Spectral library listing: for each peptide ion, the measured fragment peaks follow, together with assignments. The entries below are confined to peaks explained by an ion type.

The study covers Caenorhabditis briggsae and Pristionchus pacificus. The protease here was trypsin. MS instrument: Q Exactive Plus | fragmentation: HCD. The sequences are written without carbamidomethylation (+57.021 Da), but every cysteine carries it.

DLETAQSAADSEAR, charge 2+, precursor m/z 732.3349
101.071 = 746 = imm Q
102.055 = 695 = imm E
173.092 = 612 = int. TA
175.119 = 943 = y1
200.103 = 564 = int. AQ
201.124 = 8202 = a2
213.087 = 1368 = int. ET-H2O
229.118 = 7426 = b2
231.097 = 1135 = int. ET
246.156 = 1252 = y2
301.152 = 860 = int. TAQ
358.161 = 3271 = b3
441.199 = 2412 = b4-H2O
459.210 = 2428 = b4
462.231 = 2380 = y4
512.236 = 2895 = b5-H2O
530.246 = 1175 = b5
577.257 = 2517 = y5
640.295 = 604 = b6-H2O
648.296 = 4379 = y6
719.333 = 3986 = y7
745.339 = 568 = b7
806.365 = 9999 = y8
916.420 = 650 = y9-H2O
917.397 = 1837 = y9-NH3
934.423 = 8031 = y9
1005.460 = 5410 = y10
1089.475 = 550 = b11
1106.510 = 5136 = y11
1235.547 = 1189 = y12
Certainty: 0.99

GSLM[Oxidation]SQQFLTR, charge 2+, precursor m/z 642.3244
101.072 = 2376 = imm Q
120.081 = 9999 = imm F
175.119 = 7618 = y1
240.134 = 4062 = b3-H2O
389.250 = 2309 = y3
570.295 = 2737 = y9²⁺
1026.501 = 4264 = y8
Certainty: 0.99

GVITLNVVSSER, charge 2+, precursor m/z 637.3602
129.102 = 4873 = a2
157.097 = 3108 = b2
171.149 = 4018 = int. VV-CO
175.119 = 1854 = y1
187.143 = 2140 = int. IT-CO
197.129 = 938 = int. IT-H2O
199.144 = 1337 = int. VV
215.139 = 3530 = int. IT
270.181 = 2553 = b3
353.219 = 3305 = b4-H2O
371.229 = 2810 = b4
391.194 = 1022 = y3
466.304 = 1279 = b5-H2O
478.227 = 4162 = y4
484.310 = 543 = b5
577.294 = 7367 = y5
628.353 = 722 = precursor-H2O²⁺
676.362 = 3071 = y6
790.407 = 9999 = y7
903.489 = 5239 = y8
1004.538 = 8188 = y9
1117.626 = 1666 = y10
Certainty: 0.99

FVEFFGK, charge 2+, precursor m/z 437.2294
72.082 = 2174 = imm V
84.081 = 374 = imm K-NH3
102.056 = 112 = imm E
120.081 = 9999 = imm F
129.103 = 621 = y1-H2O
130.087 = 147 = y1-NH3
147.113 = 443 = y1
186.124 = 258 = y2-H2O
201.123 = 101 = int. VE-CO
204.134 = 1590 = y2
219.149 = 6401 = a2
229.119 = 212 = int. VE
247.144 = 1110 = b2
249.123 = 179 = int. EF-CO
277.118 = 523 = int. EF
351.203 = 1345 = y3
376.188 = 233 = b3
406.176 = 125 = int. EFF-H2O
424.186 = 105 = int. EFF
498.271 = 882 = y4
609.303 = 682 = y5-H2O
627.314 = 2944 = y5
726.382 = 963 = y6
Certainty: 0.99